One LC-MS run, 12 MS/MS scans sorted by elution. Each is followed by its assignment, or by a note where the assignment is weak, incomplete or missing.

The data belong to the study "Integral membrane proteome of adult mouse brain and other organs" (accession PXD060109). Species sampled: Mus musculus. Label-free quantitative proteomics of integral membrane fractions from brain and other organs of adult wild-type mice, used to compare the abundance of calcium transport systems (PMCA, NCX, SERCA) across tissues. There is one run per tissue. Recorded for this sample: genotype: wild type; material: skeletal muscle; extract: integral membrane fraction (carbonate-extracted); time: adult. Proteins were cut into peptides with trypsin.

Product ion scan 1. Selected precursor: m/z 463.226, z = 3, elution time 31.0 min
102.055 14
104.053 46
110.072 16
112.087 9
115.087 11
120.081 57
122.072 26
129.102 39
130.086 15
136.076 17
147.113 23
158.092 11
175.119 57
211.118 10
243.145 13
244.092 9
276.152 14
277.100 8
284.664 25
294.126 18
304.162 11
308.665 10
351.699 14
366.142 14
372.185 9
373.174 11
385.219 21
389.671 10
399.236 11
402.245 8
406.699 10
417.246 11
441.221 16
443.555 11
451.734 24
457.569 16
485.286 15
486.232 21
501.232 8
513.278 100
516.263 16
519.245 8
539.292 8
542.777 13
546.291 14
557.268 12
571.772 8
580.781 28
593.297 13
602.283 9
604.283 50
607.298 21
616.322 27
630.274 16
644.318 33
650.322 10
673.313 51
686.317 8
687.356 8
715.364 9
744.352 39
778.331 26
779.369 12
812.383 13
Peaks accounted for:
147.113 → y1 +K
519.245 → y4 +EQD
602.283 → y5 +T[Dehydrated]
673.313 → y6 +A
744.352 → y7 +A
385.219 → b3 +IRD
513.278 → b4 +Q
644.318 → b5 +M
129.102 → y1-H2O
130.086 → y1-NH3
372.185 → y3-H2O
373.174 → y3-NH3
501.232 → y4-H2O
485.286 → a4
616.322 → a5
102.055 → Imm-E
104.053 → Imm-M
112.087 → Imm-R-NH3
Possible peptides: {"IRDQMAAT[Dehydrated]EQDK": "75%", "IRDQMAATE[Dehydrated]QDK": "10%", "IRDQMAATEQD[Dehydrated]K": "5%"}
Same sequence; the site is what is uncertain.
Organism: Mus musculus

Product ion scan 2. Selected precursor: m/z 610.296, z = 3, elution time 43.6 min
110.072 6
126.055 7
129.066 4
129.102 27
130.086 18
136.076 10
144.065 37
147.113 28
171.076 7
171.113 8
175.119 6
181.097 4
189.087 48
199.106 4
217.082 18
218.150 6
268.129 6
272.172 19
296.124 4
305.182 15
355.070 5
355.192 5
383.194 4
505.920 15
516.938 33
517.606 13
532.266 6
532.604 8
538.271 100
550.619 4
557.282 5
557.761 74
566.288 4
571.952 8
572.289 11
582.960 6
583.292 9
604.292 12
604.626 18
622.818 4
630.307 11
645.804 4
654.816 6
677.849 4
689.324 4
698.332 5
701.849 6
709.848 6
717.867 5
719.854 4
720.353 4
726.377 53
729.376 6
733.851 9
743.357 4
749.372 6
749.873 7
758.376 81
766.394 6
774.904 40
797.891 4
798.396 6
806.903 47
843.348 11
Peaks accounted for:
147.113 → y1 +K
218.150 → y2 +A
305.182 → y3 +S
630.307 → y6 +LDD[Dehydrated]
729.376 → y7 +V
645.804 → y11 2+
709.848 → y12 2+ +K
758.376 → y13 2+ +P
505.920 → y13 3+
806.903 → y14 2+ +P
538.271 → y14 3+
571.952 → y15 3+ +T
217.082 → b2 +DT
129.102 → y1-H2O
130.086 → y1-NH3
677.849 → y12-CH4SO 2+
726.377 → y13-CH4SO 2+
749.372 → y13-H2O 2+
774.904 → y14-CH4SO 2+
797.891 → y14-H2O 2+
798.396 → y14-NH3 2+
296.124 → b3-H2O
189.087 → a2
604.292 → precursor-H2O 3+
604.626 → precursor-NH3 3+
572.289 → y15 3+ isotope
749.873 → y13-H2O 2+ isotope
Possible peptides: {"DTPPKREEM[Oxidation]VLDD[Dehydrated]SAK": "45%", "DTPPKREEM[Oxidation]VLD[Dehydrated]DSAK": "45%"}
Same sequence; the site is what is uncertain.
Organism: Mus musculus

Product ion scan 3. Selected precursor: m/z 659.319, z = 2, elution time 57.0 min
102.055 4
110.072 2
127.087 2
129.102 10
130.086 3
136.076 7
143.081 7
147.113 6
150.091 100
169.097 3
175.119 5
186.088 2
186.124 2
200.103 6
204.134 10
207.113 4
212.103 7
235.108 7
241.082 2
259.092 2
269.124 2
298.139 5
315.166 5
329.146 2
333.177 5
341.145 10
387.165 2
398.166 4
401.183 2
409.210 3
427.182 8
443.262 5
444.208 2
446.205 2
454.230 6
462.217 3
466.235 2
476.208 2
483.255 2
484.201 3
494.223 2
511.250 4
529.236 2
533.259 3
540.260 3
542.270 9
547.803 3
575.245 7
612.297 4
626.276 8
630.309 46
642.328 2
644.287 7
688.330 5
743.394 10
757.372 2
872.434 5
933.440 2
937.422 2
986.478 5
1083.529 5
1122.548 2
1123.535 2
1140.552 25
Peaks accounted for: no ion series assigned
Possible peptides: unidentified

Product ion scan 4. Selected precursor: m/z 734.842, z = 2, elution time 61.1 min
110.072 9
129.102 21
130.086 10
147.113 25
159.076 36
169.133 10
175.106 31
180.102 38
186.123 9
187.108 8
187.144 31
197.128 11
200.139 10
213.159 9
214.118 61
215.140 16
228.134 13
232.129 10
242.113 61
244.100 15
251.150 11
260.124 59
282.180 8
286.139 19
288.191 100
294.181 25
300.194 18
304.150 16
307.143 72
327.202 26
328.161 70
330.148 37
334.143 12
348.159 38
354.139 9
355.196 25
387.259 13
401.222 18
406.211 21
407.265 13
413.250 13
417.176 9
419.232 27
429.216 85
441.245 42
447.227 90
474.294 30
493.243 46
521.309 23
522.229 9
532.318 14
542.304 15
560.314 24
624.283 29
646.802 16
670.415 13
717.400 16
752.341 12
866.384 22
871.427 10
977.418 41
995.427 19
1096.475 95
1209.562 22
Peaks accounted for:
147.113 → y1 +K
307.143 → y2 +C[Carbamidomethyl]
406.211 → y3 +V
493.243 → y4 +S
624.283 → y5 +M
752.341 → y6 +Q
866.384 → y7 +N
995.427 → y8 +T[Formyl]
1096.475 → y9 +T
1209.562 → y10 +L
159.076 → b2 +TG
260.124 → b3 +T
129.102 → y1-H2O
130.086 → y1-NH3
977.418 → y8-H2O
646.802 → y11-H2O 2+
242.113 → b3-H2O
355.196 → b4-H2O
232.129 → a3
Possible peptides: {"TGTLTT[Formyl]NQMSVC[Carbamidomethyl]K": "85%"}
Share of listed intensity explained: 36%; Bonds covered: 11 of 12; Organism: Mus musculus; Residues whose order the peaks leave open: T1-G2

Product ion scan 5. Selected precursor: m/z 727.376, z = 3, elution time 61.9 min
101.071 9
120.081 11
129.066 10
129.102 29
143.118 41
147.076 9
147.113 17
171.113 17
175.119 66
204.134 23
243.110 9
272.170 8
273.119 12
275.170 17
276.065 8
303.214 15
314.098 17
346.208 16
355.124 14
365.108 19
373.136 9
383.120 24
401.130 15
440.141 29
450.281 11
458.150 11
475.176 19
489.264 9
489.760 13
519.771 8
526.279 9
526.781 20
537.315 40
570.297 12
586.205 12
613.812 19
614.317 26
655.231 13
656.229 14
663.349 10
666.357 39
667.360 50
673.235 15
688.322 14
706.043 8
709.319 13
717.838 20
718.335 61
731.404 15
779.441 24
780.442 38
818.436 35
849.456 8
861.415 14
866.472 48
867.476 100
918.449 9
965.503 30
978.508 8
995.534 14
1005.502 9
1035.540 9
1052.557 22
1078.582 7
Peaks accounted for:
147.113 → y1 +K
204.134 → y2 +G
275.170 → y3 +A
346.208 → y4 +A
731.404 → y8
818.436 → y9 +S
965.503 → y10 +F
1078.582 → y11 +L
1005.502 → y18 2+
171.113 → b2 +AV
861.415 → b15 2+
129.102 → y1-H2O
143.118 → a2
706.043 → precursor-CH4SO 3+
101.071 → Imm-Q
120.081 → Imm-F
Possible peptides: {"AVNQDKK[Carbamidomethyl]NM[Oxidation]LFSGTNIAAGK": "35%", "AVNQDK[Carbamidomethyl]KNM[Oxidation]LFSGTNIAAGK": "35%", "AVNQD[Carbamidomethyl]KKNM[Oxidation]LFSGTNIAAGK": "5%"}
Same sequence; the site is what is uncertain.

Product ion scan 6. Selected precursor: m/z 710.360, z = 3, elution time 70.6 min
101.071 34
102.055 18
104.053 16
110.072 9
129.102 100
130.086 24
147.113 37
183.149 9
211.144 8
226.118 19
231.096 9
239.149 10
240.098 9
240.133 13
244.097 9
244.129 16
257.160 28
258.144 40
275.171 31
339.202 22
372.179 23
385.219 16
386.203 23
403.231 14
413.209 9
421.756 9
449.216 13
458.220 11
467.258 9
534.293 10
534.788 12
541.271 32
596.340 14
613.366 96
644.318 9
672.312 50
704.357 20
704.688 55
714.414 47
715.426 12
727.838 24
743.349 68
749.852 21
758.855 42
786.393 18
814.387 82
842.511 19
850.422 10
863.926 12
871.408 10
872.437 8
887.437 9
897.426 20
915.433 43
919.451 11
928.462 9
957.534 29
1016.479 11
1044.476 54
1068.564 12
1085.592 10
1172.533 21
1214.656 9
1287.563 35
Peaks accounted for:
147.113 → y1 +K
275.171 → y2 +Q
403.231 → y3 +Q
613.366 → y5 +PL
714.414 → y6 +T
842.511 → y7 +K
421.756 → y7 2+
957.534 → y8 +D
1085.592 → y9 +Q
413.209 → b3 +[Formyl]-IRD
541.271 → b4 +Q
672.312 → b5 +M
743.349 → b6 +A
372.179 → b6 2+
814.387 → b7 +A
915.433 → b8 +T
458.220 → b8 2+
1044.476 → b9 +E
1172.533 → b10 +Q
1287.563 → b11 +D
758.855 → b13 2+ +KT
863.926 → b15 2+ +PL
129.102 → y1-H2O
130.086 → y1-NH3
257.160 → y2-H2O
258.144 → y2-NH3
386.203 → y3-NH3
596.340 → y5-NH3
1068.564 → y9-NH3
534.293 → y9-H2O 2+
534.788 → y9-NH3 2+
786.393 → y14-NH3 2+
850.422 → y15-NH3 2+
897.426 → b8-H2O
449.216 → b8-H2O 2+
749.852 → b13-H2O 2+
385.219 → a3
644.318 → a5
887.437 → a8
1016.479 → a9
704.357 → precursor-H2O 3+
704.688 → precursor-NH3 3+
183.149 → int(PL-CO)
211.144 → int(PL)
231.096 → int(TE)
244.129 → int(DK)
339.202 → int(PLQ)
467.258 → int(PLQQ)
101.071 → Imm-Q
102.055 → Imm-E
104.053 → Imm-M
Possible peptides: {"[Formyl]-IRDQMAATEQDKTPLQQK": "85%"}
Share of listed intensity explained: 90%; Bonds covered: 14 of 17; Organism: Mus musculus; Residues whose order the peaks leave open: I1-D3, P14-L15

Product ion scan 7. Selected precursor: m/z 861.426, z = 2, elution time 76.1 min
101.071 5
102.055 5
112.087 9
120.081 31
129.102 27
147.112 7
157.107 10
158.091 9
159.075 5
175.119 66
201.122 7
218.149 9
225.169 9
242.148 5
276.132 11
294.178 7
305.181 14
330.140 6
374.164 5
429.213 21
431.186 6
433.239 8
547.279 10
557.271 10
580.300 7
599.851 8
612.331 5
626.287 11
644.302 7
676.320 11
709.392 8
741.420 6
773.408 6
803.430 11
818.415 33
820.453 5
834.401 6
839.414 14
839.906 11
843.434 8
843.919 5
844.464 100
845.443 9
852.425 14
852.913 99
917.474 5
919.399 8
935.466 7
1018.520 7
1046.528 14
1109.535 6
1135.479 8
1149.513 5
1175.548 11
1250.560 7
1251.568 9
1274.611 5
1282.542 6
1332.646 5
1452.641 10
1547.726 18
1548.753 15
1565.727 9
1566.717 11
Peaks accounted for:
175.119 → y1 +R
547.279 → y4 +VTD[Carbamidomethyl]
676.320 → y5 +E
919.399 → y7 +NE
1135.479 → y9 +SE
1282.542 → y10 +F
1452.641 → y12 +GI
1565.727 → y13 +I
803.430 → b7
917.474 → b8 +N
1046.528 → b9 +E
1175.548 → b10 +E
1274.611 → b11 +V
1547.726 → b13 +TD[Carbamidomethyl]
157.107 → y1-H2O
158.091 → y1-NH3
330.140 → y2-NH3
431.186 → y3-NH3
1018.520 → a9
852.425 → precursor-H2O 2+
852.913 → precursor-NH3 2+
201.122 → int(VT)
102.055 → Imm-E
112.087 → Imm-R-NH3
120.081 → Imm-F
1566.717 → y13 isotope
Possible peptides: {"RIGIFSENEEVTD[Carbamidomethyl]R": "75%"}

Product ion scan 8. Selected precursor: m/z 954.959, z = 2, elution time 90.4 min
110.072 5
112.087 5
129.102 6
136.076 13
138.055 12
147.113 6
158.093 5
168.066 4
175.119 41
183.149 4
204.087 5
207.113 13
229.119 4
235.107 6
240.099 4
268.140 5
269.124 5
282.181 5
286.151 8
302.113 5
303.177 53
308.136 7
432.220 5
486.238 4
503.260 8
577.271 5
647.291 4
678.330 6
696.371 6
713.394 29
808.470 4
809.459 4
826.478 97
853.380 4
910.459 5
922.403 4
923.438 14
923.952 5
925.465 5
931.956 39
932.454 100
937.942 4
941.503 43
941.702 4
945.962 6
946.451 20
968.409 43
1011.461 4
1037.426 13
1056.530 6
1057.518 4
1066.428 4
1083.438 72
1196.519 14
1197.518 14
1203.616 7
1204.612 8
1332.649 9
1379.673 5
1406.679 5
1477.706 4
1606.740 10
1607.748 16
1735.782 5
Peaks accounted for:
175.119 → y1 +R
303.177 → y2 +Q
432.220 → y3 +E
503.260 → y4 +A
713.394 → y6 +PL
826.478 → y7 +L
941.503 → y8 +D
1056.530 → y9 +D
1332.649 → y11 +EF
235.107 → b2 +AY
577.271 → b5 +T[Formyl]GR
853.380 → b7 +EF
968.409 → b8 +D
1083.438 → b9 +D
1196.519 → b10 +L
647.291 → b11 2+ +P
1477.706 → b13 +LA
1606.740 → b14 +E
158.093 → y1-NH3
286.151 → y2-NH3
696.371 → y6-NH3
808.470 → y7-H2O
809.459 → y7-NH3
207.113 → a2
945.962 → precursor-H2O 2+
946.451 → precursor-NH3 2+
229.119 → int(DL)
282.181 → int(PLA)
112.087 → Imm-R-NH3
136.076 → Imm-Y
1197.518 → b10 isotope
1607.748 → b14 isotope
Possible peptides: {"AYT[Formyl]GREFDDLPLAEQR": "50%", "[Formyl]-AYTGREFDDLPLAEQR": "35%"}
Same sequence; the site is what is uncertain.
Organism: Mus musculus

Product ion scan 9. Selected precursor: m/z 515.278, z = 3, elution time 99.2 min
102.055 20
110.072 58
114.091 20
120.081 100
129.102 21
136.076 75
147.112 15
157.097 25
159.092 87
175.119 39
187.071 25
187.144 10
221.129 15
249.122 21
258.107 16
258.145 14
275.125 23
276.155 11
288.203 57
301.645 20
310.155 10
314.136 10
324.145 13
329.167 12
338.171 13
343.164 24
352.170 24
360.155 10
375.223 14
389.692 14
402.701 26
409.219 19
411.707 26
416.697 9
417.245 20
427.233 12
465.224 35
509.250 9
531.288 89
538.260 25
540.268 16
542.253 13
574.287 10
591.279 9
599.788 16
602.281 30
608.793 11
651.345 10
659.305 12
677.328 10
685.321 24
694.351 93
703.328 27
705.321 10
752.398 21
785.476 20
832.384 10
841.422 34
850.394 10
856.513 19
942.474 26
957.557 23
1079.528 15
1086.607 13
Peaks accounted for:
147.112 → y1 +K
276.155 → y2 +E
375.223 → y3 +V
785.476 → y7
856.513 → y8 +A
957.557 → y9 +T
1086.607 → y10 +E
157.097 → b2 +VG
129.102 → a2
258.145 → a3
102.055 → Imm-E
Possible peptides: {"VGEATETALTT[Dehydrated]LVEK": "20%", "VGEATETALT[Dehydrated]TLVEK": "20%"}
Same sequence; the site is what is uncertain.

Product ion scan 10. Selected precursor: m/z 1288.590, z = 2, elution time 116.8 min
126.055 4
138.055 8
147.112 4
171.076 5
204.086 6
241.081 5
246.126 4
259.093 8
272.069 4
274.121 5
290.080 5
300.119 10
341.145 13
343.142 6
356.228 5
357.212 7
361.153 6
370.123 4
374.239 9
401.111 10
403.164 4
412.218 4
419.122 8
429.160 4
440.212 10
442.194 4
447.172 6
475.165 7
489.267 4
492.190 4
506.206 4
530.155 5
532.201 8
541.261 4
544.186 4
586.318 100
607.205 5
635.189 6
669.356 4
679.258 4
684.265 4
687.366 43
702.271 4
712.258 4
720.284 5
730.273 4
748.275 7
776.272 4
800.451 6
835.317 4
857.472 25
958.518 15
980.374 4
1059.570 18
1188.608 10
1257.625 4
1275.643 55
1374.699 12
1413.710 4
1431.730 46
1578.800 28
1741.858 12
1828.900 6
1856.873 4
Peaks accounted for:
147.112 → y1 +K
374.239 → y3 +QV
489.267 → y4 +D
586.318 → y5 +P
687.366 → y6 +T
800.451 → y7 +L
857.472 → y8 +G
958.518 → y9 +T
1059.570 → y10 +T
1188.608 → y11 +E
1275.643 → y12 +S
1374.699 → y13 +V
1431.730 → y14 +G
1578.800 → y15 +F
1741.858 → y16 +Y
1856.873 → y17 +S[Formyl]
447.172 → b4
607.205 → b5 +C[Carbamidomethyl]
720.284 → b6 +L
835.317 → b7 +S[Formyl]
356.228 → y3-H2O
357.212 → y3-NH3
669.356 → y6-H2O
1257.625 → y12-H2O
1413.710 → y14-H2O
171.076 → b2-H2O
300.119 → b3-H2O
429.160 → b4-H2O
702.271 → b6-H2O
980.374 → b8-H2O
241.081 → int(EE-H2O)
246.126 → int(C[Carbamidomethyl]L-CO)
259.093 → int(EE)
272.069 → int(EC[Carbamidomethyl]-H2O)
274.121 → int(C[Carbamidomethyl]L)
290.080 → int(EC[Carbamidomethyl])
341.145 → int(PDQ)
401.111 → int(EEC[Carbamidomethyl]-H2O)
403.164 → int(EC[Carbamidomethyl]L)
419.122 → int(EEC[Carbamidomethyl])
440.212 → int(PDQV)
442.194 → int(TPDQ)
Possible peptides: {"STEEC[Carbamidomethyl]LS[Formyl]YFGVSETTGLTPDQVK": "85%"}
Share of listed intensity explained: 83%; Bonds covered: 18 of 22; Organism: Mus musculus; Residues whose order the peaks leave open: S1-E4, Q21-V22

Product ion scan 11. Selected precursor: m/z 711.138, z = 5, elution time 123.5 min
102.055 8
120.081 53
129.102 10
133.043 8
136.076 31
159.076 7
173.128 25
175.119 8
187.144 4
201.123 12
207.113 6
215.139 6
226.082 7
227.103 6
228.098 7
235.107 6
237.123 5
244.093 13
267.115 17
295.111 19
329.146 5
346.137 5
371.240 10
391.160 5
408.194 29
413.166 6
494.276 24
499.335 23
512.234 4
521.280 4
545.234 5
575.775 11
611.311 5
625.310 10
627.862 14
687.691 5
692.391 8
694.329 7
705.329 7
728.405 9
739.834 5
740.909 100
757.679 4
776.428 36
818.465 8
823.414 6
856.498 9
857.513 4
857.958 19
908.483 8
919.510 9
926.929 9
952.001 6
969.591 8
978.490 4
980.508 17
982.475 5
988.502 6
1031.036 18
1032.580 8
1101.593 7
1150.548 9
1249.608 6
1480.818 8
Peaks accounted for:
295.111 → b2 +M[Oxidation]F
408.194 → b3 +I
521.280 → b4 +I
978.490 → b8
1150.548 → b10 +GD
575.775 → b10 2+
1249.608 → b11 +V
625.310 → b11 2+
705.329 → b12 2+ +C[Carbamidomethyl]
129.102 → y1-H2O
988.502 → y9-NH3
739.834 → b13-H2O 2+
267.115 → a2
413.166 → int(PEGE)
512.234 → int(PEGEV)
102.055 → Imm-E
120.081 → Imm-F
133.043 → Imm-C(cam)
136.076 → Imm-Y
Possible peptides: {"M[Oxidation]FIIDKVDGDVC[Carbamidomethyl]SLN[Deamidated]EFSITGSTYAPEGEVLK": "30%", "M[Oxidation]FIIDKVDGDVC[Carbamidomethyl]SLNEFSITGSTYAPEGEVLK selected as M+1": "25%"}
Deamidation and a 13C precursor both add about 1 Da.

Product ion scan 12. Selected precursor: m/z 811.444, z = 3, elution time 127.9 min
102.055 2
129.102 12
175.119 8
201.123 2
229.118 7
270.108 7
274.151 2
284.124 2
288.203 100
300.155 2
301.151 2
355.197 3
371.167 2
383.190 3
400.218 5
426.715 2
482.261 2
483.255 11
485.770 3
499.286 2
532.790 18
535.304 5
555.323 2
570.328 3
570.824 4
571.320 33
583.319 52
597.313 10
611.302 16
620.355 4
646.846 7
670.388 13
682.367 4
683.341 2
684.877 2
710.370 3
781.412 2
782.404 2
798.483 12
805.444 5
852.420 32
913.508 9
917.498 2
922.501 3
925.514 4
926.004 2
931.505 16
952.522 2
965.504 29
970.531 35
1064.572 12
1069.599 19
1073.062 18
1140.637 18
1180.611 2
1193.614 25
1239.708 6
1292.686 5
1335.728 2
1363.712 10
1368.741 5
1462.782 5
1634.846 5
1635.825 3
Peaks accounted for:
175.119 → y1 +R
288.203 → y2 +I
571.320 → y5 +PAD
670.388 → y6 +V
798.483 → y7 +K
913.508 → y8 +D
970.531 → y9 +G
485.770 → y9 2+
1069.599 → y10 +V
535.304 → y10 2+
1140.637 → y11 +A
570.824 → y11 2+
1239.708 → y12 +V
620.355 → y12 2+
1368.741 → y13 +E
684.877 → y13 2+
371.167 → b3 +[Formyl]-ARD
583.319 → b5 +IV
852.420 → b8 +PGD
426.715 → b8 2+
965.504 → b9 +I
483.255 → b9 2+
1064.572 → b10 +V
532.790 → b10 2+
1193.614 → b11 +E
597.313 → b11 2+
1292.686 → b12 +V
646.846 → b12 2+
1363.712 → b13 +A
682.367 → b13 2+
1462.782 → b14 +V
1634.846 → b16 +GD
931.505 → b18 2+ +KV
1073.062 → b21 2+ +PAD
952.522 → y9-H2O
922.501 → b18-H2O 2+
555.323 → a5
1335.728 → a13
805.444 → precursor-H2O 3+
201.123 → int(DI-CO)
229.118 → int(DI)
270.108 → int(PGD)
284.124 → int(PAD)
300.155 → int(EVA)
301.151 → int(GDK)
383.190 → int(PGDI)
400.218 → int(VGDK)
482.261 → int(PGDIV)
611.302 → int(PGDIVE)
102.055 → Imm-E
Possible peptides: {"[Formyl]-ARDIVPGDIVEVAVGDKVPADIR": "20%", "[Formyl]-ARDIVPGDIVEVAVGDKVPADLR": "20%"}
These differ only by I and L, which have the same mass.